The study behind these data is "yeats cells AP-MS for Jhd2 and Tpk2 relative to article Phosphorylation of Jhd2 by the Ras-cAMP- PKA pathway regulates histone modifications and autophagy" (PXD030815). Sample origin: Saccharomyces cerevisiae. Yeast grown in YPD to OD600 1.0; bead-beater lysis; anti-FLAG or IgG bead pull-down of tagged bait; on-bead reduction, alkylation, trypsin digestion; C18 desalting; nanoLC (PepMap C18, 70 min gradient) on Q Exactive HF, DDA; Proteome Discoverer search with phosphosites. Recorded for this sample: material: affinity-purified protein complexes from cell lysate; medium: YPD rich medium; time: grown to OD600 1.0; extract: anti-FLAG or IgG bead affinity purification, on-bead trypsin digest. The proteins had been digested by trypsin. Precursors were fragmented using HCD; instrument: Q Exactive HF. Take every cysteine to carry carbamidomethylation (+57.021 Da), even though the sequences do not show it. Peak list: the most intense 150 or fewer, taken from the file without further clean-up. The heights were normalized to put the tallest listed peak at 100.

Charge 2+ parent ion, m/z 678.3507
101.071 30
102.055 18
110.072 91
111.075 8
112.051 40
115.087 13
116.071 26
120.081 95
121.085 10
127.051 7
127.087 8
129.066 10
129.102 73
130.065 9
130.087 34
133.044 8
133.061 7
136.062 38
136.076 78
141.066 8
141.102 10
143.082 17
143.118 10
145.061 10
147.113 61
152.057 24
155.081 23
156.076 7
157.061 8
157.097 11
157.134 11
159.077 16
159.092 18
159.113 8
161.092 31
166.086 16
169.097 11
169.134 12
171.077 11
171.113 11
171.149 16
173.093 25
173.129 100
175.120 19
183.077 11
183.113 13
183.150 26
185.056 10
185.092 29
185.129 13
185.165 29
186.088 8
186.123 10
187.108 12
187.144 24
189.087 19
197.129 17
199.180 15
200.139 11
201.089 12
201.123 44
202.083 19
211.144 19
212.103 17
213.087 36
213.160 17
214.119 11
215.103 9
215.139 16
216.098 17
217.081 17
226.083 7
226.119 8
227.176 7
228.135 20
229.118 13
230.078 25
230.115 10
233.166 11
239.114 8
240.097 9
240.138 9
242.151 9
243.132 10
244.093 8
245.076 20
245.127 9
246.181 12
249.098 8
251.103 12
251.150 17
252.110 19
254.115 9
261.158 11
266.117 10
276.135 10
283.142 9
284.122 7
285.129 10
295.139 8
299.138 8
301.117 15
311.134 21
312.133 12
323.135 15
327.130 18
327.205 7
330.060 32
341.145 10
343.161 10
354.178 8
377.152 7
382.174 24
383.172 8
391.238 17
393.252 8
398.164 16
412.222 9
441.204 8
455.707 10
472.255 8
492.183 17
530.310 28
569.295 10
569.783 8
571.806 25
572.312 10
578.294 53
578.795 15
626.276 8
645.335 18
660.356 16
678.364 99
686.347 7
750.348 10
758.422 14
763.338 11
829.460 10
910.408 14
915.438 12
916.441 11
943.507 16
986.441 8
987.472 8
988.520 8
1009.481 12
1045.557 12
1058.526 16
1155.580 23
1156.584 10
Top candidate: SLPDNAIDHFVK
Est. probability: 0.99
Molecular formula: C61H94N16O19
Calculated mass: 1354.6881 Da
Share of listed intensity explained: 31%
Specificity: one end was not made by the enzyme
Order not shown by the fragments: S1-L2
Interpreted peaks: 147.113 (y1), 246.181 (y2), 393.252 (y3), 530.310 (y4), 645.335 (y5), 758.422 (y6), 829.460 (y7), 943.507 (y8), 472.255 (y8^2+), 1058.526 (y9), 1155.580 (y10), 578.294 (y10^2+), 201.123 (b2), 129.102 (y1-H2O), 130.087 (y1-NH3), 569.295 (y10-H2O^2+), 569.783 (y10-NH3^2+), 183.113 (b2-H2O), 173.129 (a2), 301.117 (int. DNA), 327.130 (int. PDN), 626.276 (int. PDNAID), 110.072 (immonium H), 120.081 (immonium F), 111.075 (immonium H isotope), 121.085 (immonium F isotope), 578.795 (y10^2+ isotope), 1156.584 (y10 isotope)